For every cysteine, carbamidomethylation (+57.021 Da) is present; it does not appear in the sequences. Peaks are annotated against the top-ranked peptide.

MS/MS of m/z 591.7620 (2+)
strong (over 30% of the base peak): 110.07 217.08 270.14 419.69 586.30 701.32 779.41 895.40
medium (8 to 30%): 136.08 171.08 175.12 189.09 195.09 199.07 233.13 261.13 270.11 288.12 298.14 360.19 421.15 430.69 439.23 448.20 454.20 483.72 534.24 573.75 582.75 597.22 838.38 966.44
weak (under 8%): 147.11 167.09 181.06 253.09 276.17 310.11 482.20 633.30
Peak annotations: 175.12: y1+ +R, 276.17: y2+ +T, 439.23: y3+ +Y, 586.30: y4+ +F, 701.32: y5+ +D, 838.38: y6+ +H, 419.69: y6++, 895.40: y7+ +G, 448.20: y7++, 966.44: y8+ +A, 483.72: y8++, 217.08: b2+ +[Formyl]-ST, 288.12: b3+ +A, 482.20: b5+ +GH, 597.22: b6+ +D, 199.07: b2-H2O+, 270.11: b3-H2O+, 189.09: a2+, 454.20: a5+, 582.75: precursor-H2O++, 167.09: GH-CO internal, 195.09: GH internal, 253.09: HD internal, 310.11: GHD internal, 110.07: immonium H, 136.08: immonium Y
Call: [Formyl]-STAGHDFYTR - 80%; or S[Formyl]TAGHDFYTR - 10%
Protein's organism: Dictyostelium discoideum
Observed mass: 1181.509 Da

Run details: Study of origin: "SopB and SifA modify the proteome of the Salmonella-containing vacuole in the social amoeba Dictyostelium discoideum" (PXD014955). Species in the dataset: Dictyostelium discoideum and Salmonella enterica subsp. enterica serovar Typhimurium str. 14028S. Experimental condition: fraction: gel slice 7. Proteins were proteolysed with trypsin. Setup: Q Exactive, HCD.